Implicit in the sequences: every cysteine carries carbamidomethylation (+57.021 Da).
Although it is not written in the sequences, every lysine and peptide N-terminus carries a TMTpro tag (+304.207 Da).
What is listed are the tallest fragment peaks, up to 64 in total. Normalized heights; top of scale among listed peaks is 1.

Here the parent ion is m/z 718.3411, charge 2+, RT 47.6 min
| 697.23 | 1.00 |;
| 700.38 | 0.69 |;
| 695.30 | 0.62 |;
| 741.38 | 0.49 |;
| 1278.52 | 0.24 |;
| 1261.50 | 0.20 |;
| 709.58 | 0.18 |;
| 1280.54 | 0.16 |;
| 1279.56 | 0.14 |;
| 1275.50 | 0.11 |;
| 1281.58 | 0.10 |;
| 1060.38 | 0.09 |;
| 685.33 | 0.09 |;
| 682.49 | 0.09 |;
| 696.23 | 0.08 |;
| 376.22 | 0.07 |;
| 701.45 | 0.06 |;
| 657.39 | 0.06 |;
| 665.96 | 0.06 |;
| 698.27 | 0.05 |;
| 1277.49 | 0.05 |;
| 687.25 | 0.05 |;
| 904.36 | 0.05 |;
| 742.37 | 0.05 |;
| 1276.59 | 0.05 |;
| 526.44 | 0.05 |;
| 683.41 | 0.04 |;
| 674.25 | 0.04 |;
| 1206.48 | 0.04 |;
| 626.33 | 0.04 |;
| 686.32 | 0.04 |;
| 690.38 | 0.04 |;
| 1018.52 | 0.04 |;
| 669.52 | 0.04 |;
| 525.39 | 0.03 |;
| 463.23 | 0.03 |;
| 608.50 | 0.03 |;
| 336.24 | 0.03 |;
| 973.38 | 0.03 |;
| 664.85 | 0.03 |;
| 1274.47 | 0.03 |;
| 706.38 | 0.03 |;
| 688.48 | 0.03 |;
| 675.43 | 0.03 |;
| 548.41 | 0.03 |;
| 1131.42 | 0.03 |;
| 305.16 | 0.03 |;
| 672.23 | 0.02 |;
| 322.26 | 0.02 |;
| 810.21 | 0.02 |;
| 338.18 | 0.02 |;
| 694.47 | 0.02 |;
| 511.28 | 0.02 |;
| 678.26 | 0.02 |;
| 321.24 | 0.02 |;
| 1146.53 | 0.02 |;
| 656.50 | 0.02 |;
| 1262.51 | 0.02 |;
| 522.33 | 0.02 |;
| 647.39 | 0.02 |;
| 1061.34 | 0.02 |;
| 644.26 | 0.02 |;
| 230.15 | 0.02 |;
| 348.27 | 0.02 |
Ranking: {"ASYDYNQDR": 0.99}
Elemental formula: C55[13C]7H91N15[15N]2O22
Calculated monoisotopic mass: 1434.6700 Da
Precursor mass error: -1.6 ppm
Explained intensity: 35%
Backbone bonds with an ion: 8 of 8
Protein: Msx2-interacting protein (SPEN, Q96T58)
Position in protein: 622-630
Peak assignments:
* 695.30 = y5
* 810.21 = y6
* 973.38 = y7
* 1060.38 = y8
* 376.22 = b1
* 463.23 = b2
* 626.33 = b3
* 741.38 = b4
* 904.36 = b5
* 1018.52 = b6
* 1146.53 = b7
* 1261.50 = b8
* 678.26 = y5-NH3
* 709.58 = p-H2O++
* 696.23 = y5 isotope
* 742.37 = b4 isotope
* 1061.34 = y8 isotope
* 1262.51 = b8 isotope

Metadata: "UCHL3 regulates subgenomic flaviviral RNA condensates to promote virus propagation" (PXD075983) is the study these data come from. The sample under study is from Homo sapiens. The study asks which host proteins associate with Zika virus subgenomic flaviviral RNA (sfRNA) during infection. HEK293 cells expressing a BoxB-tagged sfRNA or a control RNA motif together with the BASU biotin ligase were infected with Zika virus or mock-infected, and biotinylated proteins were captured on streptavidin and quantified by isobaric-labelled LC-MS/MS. The sample: strain: HEK293; material: streptavidin pulldown of cell lysate; extract: biotinylated proteins (BASU proximity labelling, streptavidin enrichment); mixed conditions: ZIKV sfRNA-BoxB or control RNA motif, Zika virus or mock infection. Digest: trypsin. Instrument = Q Exactive HF; fragmentation = CID. Fragments were measured at unit resolution, so match them within 0.5 m/z.